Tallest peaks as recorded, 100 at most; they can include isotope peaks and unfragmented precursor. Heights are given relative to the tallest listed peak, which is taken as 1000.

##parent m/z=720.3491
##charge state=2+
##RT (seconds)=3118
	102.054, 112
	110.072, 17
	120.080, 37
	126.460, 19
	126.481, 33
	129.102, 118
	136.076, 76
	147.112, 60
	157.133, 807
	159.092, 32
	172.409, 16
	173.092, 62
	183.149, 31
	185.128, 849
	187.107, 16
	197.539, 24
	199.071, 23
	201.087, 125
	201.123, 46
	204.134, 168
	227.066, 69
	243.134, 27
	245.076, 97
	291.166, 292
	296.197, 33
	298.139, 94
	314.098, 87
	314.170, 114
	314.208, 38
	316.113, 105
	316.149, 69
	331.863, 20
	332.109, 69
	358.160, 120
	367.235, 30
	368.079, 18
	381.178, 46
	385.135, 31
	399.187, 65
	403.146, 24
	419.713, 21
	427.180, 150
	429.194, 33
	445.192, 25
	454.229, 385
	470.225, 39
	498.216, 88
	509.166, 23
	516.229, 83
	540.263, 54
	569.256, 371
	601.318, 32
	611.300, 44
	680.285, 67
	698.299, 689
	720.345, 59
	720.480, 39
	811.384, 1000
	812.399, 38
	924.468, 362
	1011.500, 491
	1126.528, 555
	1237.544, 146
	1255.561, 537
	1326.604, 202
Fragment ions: 102.054 imm. E | 129.102 y1-H2O | 136.076 imm. Y | 147.112 y1 | 157.133 a2 | 173.092 internal AE-CO | 185.128 b2 | 187.107 y2-NH3 | 201.087 internal AE | 201.123 internal SL | 204.134 y2 | 227.066 internal ED-H2O | 243.134 internal LE | 245.076 internal ED | 291.166 y3 | 296.197 internal SLL-H2O | 298.139 internal DSL-H2O | 314.098 internal EDS-H2O | 314.170 b3 | 314.208 internal SLL | 316.113 internal AED | 316.149 internal DSL | 332.109 internal EDS | 358.160 internal LED | 403.146 internal AEDS | 429.194 b4 | 445.192 internal EDSL | 454.229 y4 | 498.216 b5-H2O | 516.229 b5 | 569.256 y5 | 611.300 b6-H2O | 680.285 y6-H2O | 698.299 y6 | 720.345 precursor^2 | 811.384 y7 | 924.468 y8 | 1011.500 y9 | 1126.528 y10 | 1237.544 y11-H2O | 1255.561 y11 | 1326.604 y12
Plausible peptides: {"LAEDSLLEDYSGK": "99%"}
PTMs: none
Molecular formula: C62H98N14O25
Calculated mass: 1438.6828 Da
Precursor mass error: +0.6 ppm
Bond coverage: 12 of 12
From protein: Ubiquitin carboxyl-terminal hydrolase (SMACR_00977, A0A8S8ZP99)
Location: 83-95
Taxon: Sordaria macrospora
Measured neutral mass: 1438.684 Da
Order not fixed by the main ion series: none

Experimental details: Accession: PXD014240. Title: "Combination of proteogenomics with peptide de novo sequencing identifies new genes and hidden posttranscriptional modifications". The biological source of the sample is Sordaria macrospora. Recorded for this sample: strain: R19027 (wild type); genotype: wild type; genome: PRJNA391581; material: mycelium; time: 7 days; medium: BMM liquid medium; method: trypsin digestion, pH 8. Digestion was done with trypsin.